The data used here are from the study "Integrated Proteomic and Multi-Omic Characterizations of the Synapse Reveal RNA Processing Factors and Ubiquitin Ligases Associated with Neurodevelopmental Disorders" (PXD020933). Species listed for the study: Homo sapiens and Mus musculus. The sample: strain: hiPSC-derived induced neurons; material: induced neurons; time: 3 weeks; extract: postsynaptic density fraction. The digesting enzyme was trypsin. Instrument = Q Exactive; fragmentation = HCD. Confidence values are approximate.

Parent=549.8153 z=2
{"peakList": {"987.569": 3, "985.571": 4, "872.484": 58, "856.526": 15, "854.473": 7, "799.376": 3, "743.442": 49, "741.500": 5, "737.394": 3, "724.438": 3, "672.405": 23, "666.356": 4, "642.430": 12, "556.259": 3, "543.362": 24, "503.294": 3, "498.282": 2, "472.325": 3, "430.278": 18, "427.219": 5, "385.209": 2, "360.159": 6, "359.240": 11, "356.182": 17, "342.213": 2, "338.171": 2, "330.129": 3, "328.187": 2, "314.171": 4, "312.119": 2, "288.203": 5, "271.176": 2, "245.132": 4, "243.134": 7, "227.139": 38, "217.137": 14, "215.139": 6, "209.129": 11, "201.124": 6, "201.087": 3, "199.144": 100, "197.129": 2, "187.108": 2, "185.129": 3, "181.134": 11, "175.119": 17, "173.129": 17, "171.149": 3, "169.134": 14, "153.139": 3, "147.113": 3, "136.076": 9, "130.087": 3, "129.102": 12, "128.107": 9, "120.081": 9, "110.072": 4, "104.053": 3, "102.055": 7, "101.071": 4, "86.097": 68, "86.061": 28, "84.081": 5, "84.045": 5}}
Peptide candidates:
1. [+42.0106]-ALEAELAALR [favoured]
Observed mass: 1097.616 Da
Annotated peaks: {"84.05": "E-H2O immonium", "86.06": "a1", "86.10": "L/I immonium", "102.06": "E immonium", "175.12": "y1", "185.13": "int. LA", "199.14": "a2", "201.09": "int. EA", "209.13": "b2-H2O", "215.14": "int. LE-CO", "227.14": "b2", "243.13": "int. LE", "271.18": "y2-NH3", "288.20": "y2", "312.12": "int. EAE-H2O", "314.17": "int. LEA", "328.19": "a3", "330.13": "int. EAE", "338.17": "b3-H2O", "342.21": "y3-NH3", "356.18": "b3", "359.24": "y3", "385.21": "int. AELA", "427.22": "b4", "430.28": "y4", "543.36": "y5", "556.26": "b5", "672.41": "y6", "743.44": "y7", "854.47": "y8-H2O", "872.48": "y8", "985.57": "y9"}